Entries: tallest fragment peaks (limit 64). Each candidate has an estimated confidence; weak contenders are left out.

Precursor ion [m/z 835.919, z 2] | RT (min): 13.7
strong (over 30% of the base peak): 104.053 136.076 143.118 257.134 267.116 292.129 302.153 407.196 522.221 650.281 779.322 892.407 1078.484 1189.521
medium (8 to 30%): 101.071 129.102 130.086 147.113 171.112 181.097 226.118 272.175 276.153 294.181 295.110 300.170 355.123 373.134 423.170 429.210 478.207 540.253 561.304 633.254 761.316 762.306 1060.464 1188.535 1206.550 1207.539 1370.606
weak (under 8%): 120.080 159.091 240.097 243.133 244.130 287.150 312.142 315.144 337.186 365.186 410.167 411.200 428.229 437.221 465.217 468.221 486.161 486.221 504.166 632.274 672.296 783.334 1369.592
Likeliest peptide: DKSYQDAVLEDIFK, probability 0.55 or KNANGLGFSFVQMEK isolated at M+1, probability 0.15
Measured neutral mass: 1669.823 Da
Annotated peaks (first sequence): 136.076 is imm(Y), 129.102 is y1-H2O, 147.113 is y1, 294.181 is y2, 226.118 is b2-H2O, 130.086 is y1-NH3, 101.071 is imm(Q), 244.130 is b2, 120.080 is imm(F)

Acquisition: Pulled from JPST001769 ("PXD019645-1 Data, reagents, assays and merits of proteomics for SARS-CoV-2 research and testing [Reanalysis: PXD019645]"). Proteins were cut into peptides with trypsin. Tandem mass spectra were obtained on Orbitrap Fusion Lumos.